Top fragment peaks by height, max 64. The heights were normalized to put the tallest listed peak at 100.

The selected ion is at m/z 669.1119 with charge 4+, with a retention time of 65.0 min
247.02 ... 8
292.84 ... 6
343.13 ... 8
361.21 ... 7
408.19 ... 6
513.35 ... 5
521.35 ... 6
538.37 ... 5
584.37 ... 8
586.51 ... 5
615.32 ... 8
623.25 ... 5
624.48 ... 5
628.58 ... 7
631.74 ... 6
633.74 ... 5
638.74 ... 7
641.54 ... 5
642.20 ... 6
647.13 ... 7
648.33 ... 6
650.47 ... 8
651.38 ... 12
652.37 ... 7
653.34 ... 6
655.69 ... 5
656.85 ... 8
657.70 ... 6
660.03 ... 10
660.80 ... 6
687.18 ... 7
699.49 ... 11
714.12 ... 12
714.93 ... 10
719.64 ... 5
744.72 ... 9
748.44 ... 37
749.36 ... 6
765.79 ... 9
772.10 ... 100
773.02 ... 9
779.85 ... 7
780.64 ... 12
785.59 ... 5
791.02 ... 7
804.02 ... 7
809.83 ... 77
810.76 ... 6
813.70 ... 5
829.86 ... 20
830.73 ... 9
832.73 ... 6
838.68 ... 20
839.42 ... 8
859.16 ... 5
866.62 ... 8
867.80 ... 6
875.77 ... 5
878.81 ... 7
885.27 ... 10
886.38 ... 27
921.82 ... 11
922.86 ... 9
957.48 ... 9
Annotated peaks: 513.35 is y(4); 584.37 is y(5); 699.49 is y(6); 744.72 is y(13)++; 829.86 is y(15)++; 921.82 is y(17)++; 957.48 is y(18)++; 748.44 is y(21)+++; 772.10 is y(22)+++; 809.83 is y(23)+++; 838.68 is y(24)+++; 361.21 is b(3); 651.38 is b(13)++; 343.13 is b(3)-H2O; 886.38 is y(16)++ or b(9)-NH3
Best hit: C[+57.0215]SIATDIAALVADKGFDLLDAPIKR
Reliability: 0.50
Also possible: C[+57.0215]SIATDIAAIVADKGFDLLDAPIKR (prob. 0.50)
Leucine and isoleucine cannot be told apart here.
Measured neutral mass: 2672.418 Da

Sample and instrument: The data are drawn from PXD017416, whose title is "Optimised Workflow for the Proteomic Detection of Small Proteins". The sample analysed here came from Bacillus subtilis subsp. subtilis str. 168. Sample conditions: strain: 168 trp+; material: cells (intracellular proteins); extract: Arg-C digest; method: LTQ Orbitrap Elite, CID. The method of fragmentation was CID. Fragment m/z values are accurate only to about 0.5.